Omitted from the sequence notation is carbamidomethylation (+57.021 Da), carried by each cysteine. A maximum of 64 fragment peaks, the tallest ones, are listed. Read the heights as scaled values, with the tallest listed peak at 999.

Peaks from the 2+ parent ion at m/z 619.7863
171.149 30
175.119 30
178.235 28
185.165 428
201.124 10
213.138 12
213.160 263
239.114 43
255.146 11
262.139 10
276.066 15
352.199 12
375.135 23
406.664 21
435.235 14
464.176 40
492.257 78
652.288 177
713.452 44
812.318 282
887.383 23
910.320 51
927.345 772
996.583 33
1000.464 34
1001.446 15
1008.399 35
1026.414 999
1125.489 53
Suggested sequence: LVVN(deam)CCGPYR (almost certain, 99%)
Molecular formula: C52H83N15O16S2
Calculated monoisotopic mass: 1237.5584 Da
Precursor error: -0.3 ppm
Matched intensity: 91%
Measured neutral mass: 1237.558 Da
Residues the ladder does not order: P8-Y9
Ion assignments:
| m/z | ion |
|---|---|
| 175.12 | y1 |
| 435.24 | y3 |
| 492.26 | y4 |
| 652.29 | y5 |
| 812.32 | y6 |
| 406.66 | y6²⁺ |
| 927.35 | y7 |
| 464.18 | y7²⁺ |
| 1026.41 | y8 |
| 1125.49 | y9 |
| 213.16 | b2 |
| 910.32 | y7-NH3 |
| 185.17 | a2 |
| 276.07 | int N(deam)C |
| 375.14 | int VN(deam)C |

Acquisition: The study covers Spodoptera frugiperda and Trichoplusia ni. Digested with trypsin. The peak lists were processed by MaxQuant, which moves fragments of known charge to their 1+ m/z.